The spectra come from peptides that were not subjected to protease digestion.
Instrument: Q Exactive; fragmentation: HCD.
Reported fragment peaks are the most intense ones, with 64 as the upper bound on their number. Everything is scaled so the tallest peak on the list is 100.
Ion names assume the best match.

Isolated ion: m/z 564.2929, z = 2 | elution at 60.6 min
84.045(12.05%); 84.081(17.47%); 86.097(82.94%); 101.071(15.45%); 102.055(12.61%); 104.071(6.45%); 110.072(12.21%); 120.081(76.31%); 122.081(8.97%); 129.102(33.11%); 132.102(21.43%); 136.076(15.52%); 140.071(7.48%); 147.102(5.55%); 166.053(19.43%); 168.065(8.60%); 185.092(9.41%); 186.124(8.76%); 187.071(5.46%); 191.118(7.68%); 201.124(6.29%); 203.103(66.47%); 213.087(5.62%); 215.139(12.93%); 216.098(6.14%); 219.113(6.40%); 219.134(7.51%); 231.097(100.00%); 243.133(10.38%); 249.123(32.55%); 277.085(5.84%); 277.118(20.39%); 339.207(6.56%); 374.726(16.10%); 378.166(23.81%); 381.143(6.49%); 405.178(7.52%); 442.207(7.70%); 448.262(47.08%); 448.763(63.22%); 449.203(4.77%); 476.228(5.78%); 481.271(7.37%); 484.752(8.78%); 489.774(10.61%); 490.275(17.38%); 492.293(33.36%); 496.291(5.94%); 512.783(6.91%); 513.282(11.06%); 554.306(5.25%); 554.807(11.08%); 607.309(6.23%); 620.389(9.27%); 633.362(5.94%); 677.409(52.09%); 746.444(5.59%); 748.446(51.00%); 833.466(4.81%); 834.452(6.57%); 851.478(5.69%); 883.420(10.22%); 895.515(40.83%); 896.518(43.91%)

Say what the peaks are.
imm(E-H2O) (84.045), imm(L/I) (86.097), imm(Q) (101.071), imm(E) (102.055), imm(H) (110.072), imm(F) (120.081), y_1 (132.102), a_2 (249.123), b_2 (277.118), b_3 (405.178), b_7^2 (442.207), y_4 (496.291), y_7-NH3 (834.452), y_7 (851.478)

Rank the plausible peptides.
FEQVQHNLL (prob. 90%)
Likely interfering peptide: TEFAGKGLRF, charge 2, m/z 563.31; its peaks: b_2 (231.097), b_3 (378.166), b_4 (449.203), y_4 (492.293), y_5 (620.389), y_6 (677.409), y_7 (748.446), y_8 (895.515)